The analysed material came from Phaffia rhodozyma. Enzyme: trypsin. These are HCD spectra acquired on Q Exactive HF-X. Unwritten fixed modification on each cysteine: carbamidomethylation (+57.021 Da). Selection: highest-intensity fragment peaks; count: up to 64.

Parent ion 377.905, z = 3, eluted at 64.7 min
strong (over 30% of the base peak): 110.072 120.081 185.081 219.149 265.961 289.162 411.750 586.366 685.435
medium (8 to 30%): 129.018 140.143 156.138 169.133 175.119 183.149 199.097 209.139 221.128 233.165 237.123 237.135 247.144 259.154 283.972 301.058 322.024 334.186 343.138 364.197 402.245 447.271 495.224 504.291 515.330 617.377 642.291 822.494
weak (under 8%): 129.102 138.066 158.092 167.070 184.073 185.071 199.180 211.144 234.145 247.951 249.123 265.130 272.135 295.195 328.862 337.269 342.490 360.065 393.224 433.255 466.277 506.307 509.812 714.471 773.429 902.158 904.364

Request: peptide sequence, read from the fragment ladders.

The precursor has m/z 377.905 and charge 3+, which gives a neutral mass of 1130.693 Da.

The y series goes from the C-terminus, and its starting value is water plus a proton (19.018):
y1 175.119: +156.101 = R
y? 289.162: +114.043 = perhaps N, or G + G
y? 402.245: +113.083 = L/I
y? 515.330: +113.085 = L/I
y? 586.366: +71.036 = A
y? 685.435: +99.069 = V
y? 822.494: +137.059 = H
From the last y ion to the intact peptide (MH+): 309.21 = a gap, not read here

b ladder, read from the N-terminal end, beginning with a proton (1.007):
b2 211.144: +210.137 = perhaps L/I + P (order unknown)
b4 447.271: +236.127 = perhaps H + V (order unknown)
b6 617.377: +170.106 = perhaps A + V, or G + L/I (order unknown)

Joining the ladders at b 211.144 and y 822.494: 99.07 = V

These steps get as far as <gap 210.137>VHVALL<gap 114.043>R, leaving the gaps open. Leu and Ile weigh the same, so both are written L.

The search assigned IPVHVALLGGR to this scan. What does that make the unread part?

- IP: calculated 210.137, observed 210.137
- GG: calculated 114.043, observed 114.043
The peptide's calculated mass is 1130.692 Da.

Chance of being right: 99%
Peak annotations: 175.119: y1 +R | 289.162: y3 +GG | 402.245: y4 +L | 515.330: y5 +L | 586.366: y6 +A | 685.435: y7 +V | 822.494: y8 +H | 411.750: y8 2+ | 509.812: y10 2+ +PV | 211.144: b2 +IP | 447.271: b4 +VH | 617.377: b6 +VA | 158.092: y1-NH3 | 272.135: y3-NH3 | 183.149: a2 | 334.186: internal-PVH | 433.255: internal-PVHV | 504.291: internal-PVHVA | 110.072: immonium H